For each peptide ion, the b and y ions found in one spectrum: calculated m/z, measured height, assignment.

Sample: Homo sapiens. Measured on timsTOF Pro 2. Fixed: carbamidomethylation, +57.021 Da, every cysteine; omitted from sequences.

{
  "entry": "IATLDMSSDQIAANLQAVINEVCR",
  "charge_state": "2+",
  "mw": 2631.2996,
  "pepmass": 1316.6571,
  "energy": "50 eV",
  "data": [[677.304, 999, "y5+"], [1544.762, 914, "b15+"], [1315.679, 850, "y11+"], [434.218, 829, "y3+"], [645.328, 744, "b6+"], [1431.678, 595, "b14+"], [1246.598, 553, "b12+"], [1317.635, 553, "b13+"], [819.392, 510, "b8+"], [335.150, 489, "y2+"], [1570.837, 468, "y14+"], [1457.753, 446, "y13+"], [1062.477, 255, "b10+"], [1088.552, 255, "y9+"], [960.493, 234, "y8+"], [1201.636, 234, "y10+"], [889.456, 213, "y7+"], [934.419, 213, "b9+"], [1175.561, 213, "b11+"]]
}

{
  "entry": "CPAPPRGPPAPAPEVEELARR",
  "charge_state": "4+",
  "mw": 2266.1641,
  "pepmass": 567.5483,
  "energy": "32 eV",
  "data": [[633.844, 999, "y11++"], [633.824, 913, "b13++"], [417.208, 765, "b8++"], [436.751, 666, "y7++"], [329.128, 654, "b3+"], [644.384, 654, "y5+"], [258.174, 592, "y4++"], [549.799, 579, "y9++"], [717.889, 555, "y13++"], [585.317, 370, "y10++"], [679.334, 333, "b6+"], [773.426, 333, "y6+"], [1266.641, 321, "b13+"], [669.362, 284, "y12++"], [872.495, 160, "y7+"]]
}

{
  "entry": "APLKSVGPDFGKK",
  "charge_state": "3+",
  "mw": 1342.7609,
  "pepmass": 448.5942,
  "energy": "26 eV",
  "data": [[531.801, 999, "y10++"], [479.298, 936, "y4+"], [275.208, 873, "y2+"], [594.325, 835, "y5+"], [748.399, 797, "y7+"], [691.377, 771, "y6+"], [636.869, 759, "y12++"], [934.499, 594, "y9+"], [588.343, 430, "y11++"], [346.192, 392, "y6++"], [1062.594, 354, "y10+"], [467.753, 329, "y9++"], [332.229, 303, "y3+"], [410.276, 303, "b4+"], [847.467, 291, "y8+"], [653.398, 253, "b7+"], [374.703, 152, "y7++"]]
}

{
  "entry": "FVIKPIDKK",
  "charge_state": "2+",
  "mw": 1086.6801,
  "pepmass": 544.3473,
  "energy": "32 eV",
  "data": [[600.372, 999, "y5+"], [275.208, 392, "y2+"], [940.619, 333, "y8+"], [728.466, 227, "y6+"], [841.551, 212, "y7+"], [698.460, 208, "b6+"], [941.582, 200, "b8+"], [390.235, 172, "y3+"], [813.487, 137, "b7+"], [247.144, 114, "b2+"], [360.228, 90, "b3+"], [585.376, 86, "b5+"], [503.319, 43, "y4+"]]
}

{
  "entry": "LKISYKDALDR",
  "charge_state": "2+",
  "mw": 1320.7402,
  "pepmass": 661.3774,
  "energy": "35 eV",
  "data": [[1080.568, 999, "y9+"], [474.267, 870, "y4+"], [880.452, 858, "y7+"], [967.484, 787, "y8+"], [589.294, 588, "y5+"], [717.389, 588, "y6+"], [355.270, 458, "b3+"], [242.186, 435, "b2+"], [605.366, 353, "b5+"], [403.230, 329, "y3+"], [442.302, 235, "b4+"], [1147.636, 118, "b10+"], [1208.663, 118, "y10+"]]
}

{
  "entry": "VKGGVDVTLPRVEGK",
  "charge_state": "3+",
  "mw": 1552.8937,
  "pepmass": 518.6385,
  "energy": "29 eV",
  "data": [[685.399, 999, "y6+"], [556.309, 827, "b6+"], [899.531, 806, "y8+"], [606.851, 666, "y11++"], [663.872, 655, "y13++"], [450.269, 612, "y8++"], [727.920, 612, "y14++"], [798.483, 569, "y7+"], [635.362, 537, "y12++"], [342.214, 451, "b4+"], [998.599, 440, "y9+"], [499.803, 398, "y9++"], [588.346, 376, "y5+"], [1113.626, 376, "y10+"], [432.245, 365, "y4+"], [557.317, 247, "y10++"], [655.377, 118, "b7+"], [1326.738, 107, "y13+"]]
}

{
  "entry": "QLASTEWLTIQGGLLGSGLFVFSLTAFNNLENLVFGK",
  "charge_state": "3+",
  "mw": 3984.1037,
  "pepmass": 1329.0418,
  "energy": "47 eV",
  "data": [[957.012, 999, "y17++"], [1033.568, 666, "y9+"], [1087.088, 583, "y19++"], [1143.604, 549, "b10+"], [919.525, 366, "y8+"], [929.473, 166, "b8+"], [1294.679, 166, "y11+"]]
}

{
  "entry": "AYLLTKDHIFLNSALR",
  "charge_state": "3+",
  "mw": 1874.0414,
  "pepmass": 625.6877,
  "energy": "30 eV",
  "data": [[657.370, 999, "y11++"], [902.509, 551, "y15++"], [288.203, 517, "y2+"], [1070.611, 517, "y9+"], [707.894, 471, "y12++"], [348.192, 448, "b3+"], [764.436, 448, "y13++"], [820.468, 379, "y7+"], [820.978, 333, "y14++"], [560.315, 299, "y5+"], [933.552, 230, "y8+"], [528.298, 161, "b9++"], [673.399, 115, "y6+"]]
}

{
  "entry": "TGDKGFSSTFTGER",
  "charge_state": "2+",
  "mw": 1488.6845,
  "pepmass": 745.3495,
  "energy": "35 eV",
  "data": [[1088.501, 999, "y10+"], [609.299, 824, "y5+"], [459.220, 701, "b5+"], [304.162, 561, "y2+"], [1129.516, 421, "b11+"], [606.288, 386, "b6+"], [710.347, 210, "y6+"], [1028.468, 175, "b10+"]]
}

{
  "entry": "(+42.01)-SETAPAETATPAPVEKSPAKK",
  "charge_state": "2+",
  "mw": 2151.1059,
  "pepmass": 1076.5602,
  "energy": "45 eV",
  "data": [[431.177, 999, "b4+"], [443.298, 683, "y4+"], [1054.625, 543, "y10+"], [530.330, 456, "y5+"], [829.357, 403, "b8+"], [1553.853, 403, "y15+"], [728.310, 386, "b7+"], [1001.442, 368, "b10+"], [1424.811, 368, "y14+"], [658.425, 350, "y6+"], [886.536, 228, "y8+"], [1151.678, 228, "y11+"]]
}

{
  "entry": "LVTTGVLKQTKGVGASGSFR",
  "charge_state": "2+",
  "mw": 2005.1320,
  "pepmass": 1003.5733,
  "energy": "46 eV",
  "data": [[837.421, 999, "y9+"], [472.277, 703, "b5+"], [571.345, 629, "b6+"], [681.331, 426, "y7+"], [1169.725, 426, "b11+"], [1066.564, 407, "y11+"], [1435.802, 370, "y14+"], [1322.718, 240, "y13+"], [1194.623, 204, "y12+"], [1534.870, 204, "y15+"], [1325.815, 185, "b13+"]]
}

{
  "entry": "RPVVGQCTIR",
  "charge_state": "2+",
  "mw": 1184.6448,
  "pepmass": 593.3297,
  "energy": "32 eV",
  "data": [[509.319, 999, "b5+"], [549.281, 958, "y4+"], [797.409, 833, "b7+"], [637.378, 458, "b6+"], [452.298, 416, "b4+"], [288.203, 250, "y2+"], [833.430, 229, "y7+"], [898.456, 229, "b8+"], [734.361, 208, "y6+"], [932.498, 208, "y8+"], [1029.551, 208, "y9+"]]
}

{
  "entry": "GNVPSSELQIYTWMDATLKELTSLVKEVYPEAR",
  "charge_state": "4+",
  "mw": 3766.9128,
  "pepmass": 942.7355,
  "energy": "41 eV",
  "data": [[472.251, 999, "y4+"], [1025.526, 635, "b10+"], [671.299, 616, "b7+"], [863.426, 570, "y7+"], [1024.075, 560, "y18++"], [271.140, 495, "b3+"], [635.315, 476, "y5+"], [881.491, 373, "y15++"], [1147.109, 373, "y20++"], [1188.589, 373, "b11+"], [1657.355, 336, "y28++"], [991.521, 318, "y8+"], [1492.776, 318, "y25++"], [545.798, 308, "y9++"], [734.383, 308, "y6+"], [912.442, 308, "b9+"], [817.443, 299, "y14++"], [496.264, 271, "y8++"], [1391.753, 252, "y12+"], [455.225, 224, "b5+"], [938.033, 224, "y16++"], [1240.149, 224, "y21++"], [1428.746, 224, "y24++"], [1633.880, 224, "y14+"], [988.557, 205, "y17++"], [1090.589, 205, "y9+"], [1203.673, 121, "y10+"], [1290.672, 121, "y22++"], [1549.318, 112, "y26++"], [696.380, 103, "y12++"], [1081.589, 93, "y19++"], [1372.204, 93, "y23++"]]
}

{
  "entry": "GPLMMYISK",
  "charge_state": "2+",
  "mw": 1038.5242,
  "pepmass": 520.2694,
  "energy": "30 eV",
  "data": [[772.373, 999, "y6+"], [641.333, 752, "y5+"], [347.229, 550, "y3+"], [885.457, 528, "y7+"], [268.166, 449, "b3+"], [510.292, 438, "y4+"], [234.145, 270, "y2+"], [399.206, 247, "b4+"], [530.247, 213, "b5+"]]
}